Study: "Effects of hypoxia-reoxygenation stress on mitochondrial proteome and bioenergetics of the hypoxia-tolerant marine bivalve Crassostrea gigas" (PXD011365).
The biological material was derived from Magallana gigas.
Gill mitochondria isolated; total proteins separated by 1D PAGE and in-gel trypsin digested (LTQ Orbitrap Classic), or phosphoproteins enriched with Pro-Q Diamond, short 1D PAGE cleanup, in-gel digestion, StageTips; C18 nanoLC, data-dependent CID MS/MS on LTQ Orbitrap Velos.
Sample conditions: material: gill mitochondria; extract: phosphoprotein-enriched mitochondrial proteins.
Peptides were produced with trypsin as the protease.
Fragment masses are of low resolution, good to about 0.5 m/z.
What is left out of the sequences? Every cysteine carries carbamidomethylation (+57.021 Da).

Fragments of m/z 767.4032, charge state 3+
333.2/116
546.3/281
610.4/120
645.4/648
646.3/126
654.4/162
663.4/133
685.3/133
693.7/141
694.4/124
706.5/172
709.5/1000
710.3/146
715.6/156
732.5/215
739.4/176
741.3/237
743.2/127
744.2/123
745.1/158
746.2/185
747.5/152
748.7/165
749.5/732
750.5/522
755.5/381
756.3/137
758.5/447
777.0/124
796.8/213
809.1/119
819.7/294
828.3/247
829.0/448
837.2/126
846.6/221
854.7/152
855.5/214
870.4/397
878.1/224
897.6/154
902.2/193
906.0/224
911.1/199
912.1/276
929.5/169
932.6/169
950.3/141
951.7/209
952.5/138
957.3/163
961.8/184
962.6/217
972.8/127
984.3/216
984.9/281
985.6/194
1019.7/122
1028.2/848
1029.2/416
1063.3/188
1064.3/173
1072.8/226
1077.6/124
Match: GVPQVEVTFDIDANGIVNVSAR (0.90)
PTMs: none
Molecular formula: C100H162N28O34
Calculated monoisotopic mass: 2299.1808 Da
Intensity explained: 30%
Backbone bonds with an ion: 10 of 21
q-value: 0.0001
Interpreted peaks:
333.2/116 <y3>
546.3/281 <y5>
610.4/120 <b6>
645.4/648 <y6>
646.3/126 <y6 isotope>
654.4/162 <unassigned>
663.4/133 <unassigned>
685.3/133 <unassigned>
693.7/141 <unassigned>
694.4/124 <unassigned>
706.5/172 <unassigned>
709.5/1000 <b7>
710.3/146 <b7 isotope>
715.6/156 <unassigned>
732.5/215 <unassigned>
739.4/176 <unassigned>
741.3/237 <unassigned>
743.2/127 <unassigned>
744.2/123 <unassigned>
745.1/158 <unassigned>
746.2/185 <y14++>
747.5/152 <unassigned>
748.7/165 <unassigned>
749.5/732 <unassigned>
750.5/522 <unassigned>
755.5/381 <unassigned>
756.3/137 <unassigned>
758.5/447 <y7>
777.0/124 <unassigned>
796.8/213 <unassigned>
809.1/119 <unassigned>
819.7/294 <unassigned>
828.3/247 <unassigned>
829.0/448 <unassigned>
837.2/126 <unassigned>
846.6/221 <unassigned>
854.7/152 <unassigned>
855.5/214 <unassigned>
870.4/397 <unassigned>
878.1/224 <b17++>
897.6/154 <unassigned>
902.2/193 <unassigned>
906.0/224 <unassigned>
911.1/199 <unassigned>
912.1/276 <unassigned>
929.5/169 <y9>
932.6/169 <unassigned>
950.3/141 <unassigned>
951.7/209 <unassigned>
952.5/138 <unassigned>
957.3/163 <unassigned>
961.8/184 <unassigned>
962.6/217 <unassigned>
972.8/127 <unassigned>
984.3/216 <unassigned>
984.9/281 <unassigned>
985.6/194 <unassigned>
1019.7/122 <unassigned>
1028.2/848 <b20++>
1029.2/416 <unassigned>
1063.3/188 <unassigned>
1064.3/173 <unassigned>
1072.8/226 <y20++>
1077.6/124 <unassigned>